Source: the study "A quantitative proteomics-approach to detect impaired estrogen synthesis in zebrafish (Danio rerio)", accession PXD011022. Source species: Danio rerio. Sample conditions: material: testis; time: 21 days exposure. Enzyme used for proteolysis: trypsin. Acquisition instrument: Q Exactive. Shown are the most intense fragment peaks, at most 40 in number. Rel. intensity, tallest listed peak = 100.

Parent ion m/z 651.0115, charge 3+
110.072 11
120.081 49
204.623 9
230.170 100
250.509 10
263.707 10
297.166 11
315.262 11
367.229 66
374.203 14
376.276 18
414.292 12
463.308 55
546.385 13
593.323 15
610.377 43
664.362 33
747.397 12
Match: (tmt)-HPEATVNFSEFSK(tmt)
Confidence: near certain, 99%
Alternative assignments: none
Mods: a TMT 6/10/11-plex tag on the N-terminus and a TMT 6/10/11-plex tag on K13 | Mass error: -6.5 ppm | Explained intensity: 87% | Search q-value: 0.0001
Fragment assignments:
110.072 11 imm. H
120.081 49 imm. F
204.623 9 unknown
230.170 100 cleaved tag
250.509 10 unknown
263.707 10 unknown
297.166 11 b3++
315.262 11 unknown
367.229 66 b1+
374.203 14 b5-H2O++
376.276 18 y1+
414.292 12 unknown
463.308 55 y2+
546.385 13 unknown
593.323 15 b3+
610.377 43 y3+
664.362 33 b4+
747.397 12 b5-H2O+